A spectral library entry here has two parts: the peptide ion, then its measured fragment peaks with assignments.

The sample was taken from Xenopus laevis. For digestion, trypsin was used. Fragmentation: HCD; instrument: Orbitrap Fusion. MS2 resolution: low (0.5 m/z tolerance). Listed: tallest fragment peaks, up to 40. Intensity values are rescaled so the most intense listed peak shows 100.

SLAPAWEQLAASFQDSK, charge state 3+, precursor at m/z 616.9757
129.1 [45] y1-H2O
136.0 [32]
169.0 [39]
171.1 [35]
173.1 [100] a2
187.2 [31]
200.3 [25]
201.1 [54] b2
228.1 [24]
234.2 [27] y2
272.2 [26] b3
285.3 [21]
313.2 [20]
349.1 [25] y3
355.2 [36]
399.2 [20]
404.0 [19]
425.0 [23]
426.6 [22]
438.7 [18]
446.9 [21]
456.2 [19]
598.0 [23]
599.2 [27]
612.2 [25] y11^2+
657.5 [36]
666.1 [26]
686.7 [26] b13^2+
702.9 [27]
711.4 [55] y6
721.4 [38]
739.2 [26]
782.4 [52] y7
784.3 [28]
840.8 [26]
853.5 [53] y8
854.4 [37] y8 isotope
896.2 [23]
966.5 [19] y9
985.6 [19]
Estimated probability: 99%

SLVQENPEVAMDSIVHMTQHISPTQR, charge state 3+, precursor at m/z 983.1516
173.1 [22] a2
201.1 [30] b2
227.1 [7]
228.1 [19]
258.1 [12]
300.3 [14] b3
501.3 [9] y4
557.2 [7] b5
588.3 [17] y5
668.5 [8] y11^2+
705.6 [7]
761.6 [6]
818.4 [11] y14^2+
838.4 [8] y7
875.2 [7]
876.0 [10]
877.9 [11]
941.3 [17] y16^2+ or b17^2+
942.2 [10]
976.8 [35] y17^2+
977.7 [18]
1026.2 [18] y18^2+
1027.0 [6]
1067.5 [9] y9 or b10
1090.7 [9] y19^2+
1130.1 [8] y20-H2O^2+
1139.3 [100] y20^2+
1140.1 [49]
1187.9 [9]
1196.5 [49] y21^2+
1198.6 [9] y10 or b11
1251.9 [10] y22-H2O^2+
1260.9 [28] y22^2+
1261.6 [18]
1316.5 [18]
1325.1 [15]
1335.6 [15] y11
1336.5 [14] y11 isotope
1374.6 [10] y24^2+
1434.8 [7] y12
Estimated probability: 99%

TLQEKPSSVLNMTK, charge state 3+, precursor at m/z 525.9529
129.1 [49] y1-H2O
130.0 [14]
143.1 [15]
147.1 [16] y1
173.1 [14]
187.1 [100] a2
201.1 [13]
212.2 [8]
215.2 [15] b2
226.2 [8]
240.1 [16]
244.2 [10]
300.1 [5]
301.1 [6]
326.2 [13] b3-NH3
371.2 [5]
379.2 [5] y3
399.3 [5]
428.3 [8]
448.2 [6]
488.9 [8] y9^2+
493.0 [12] y4
494.1 [8]
498.7 [7]
500.0 [5]
507.2 [5]
553.0 [10] y10^2+
590.3 [6] b11-H2O^2+
606.2 [16] y5
617.1 [6]
631.3 [8]
663.8 [11]
672.5 [41] y12-H2O^2+
673.4 [14]
702.4 [6]
778.4 [4]
806.3 [5]
879.4 [6] y8
976.4 [33] y9
977.5 [21] y9 isotope
Estimated probability: 99%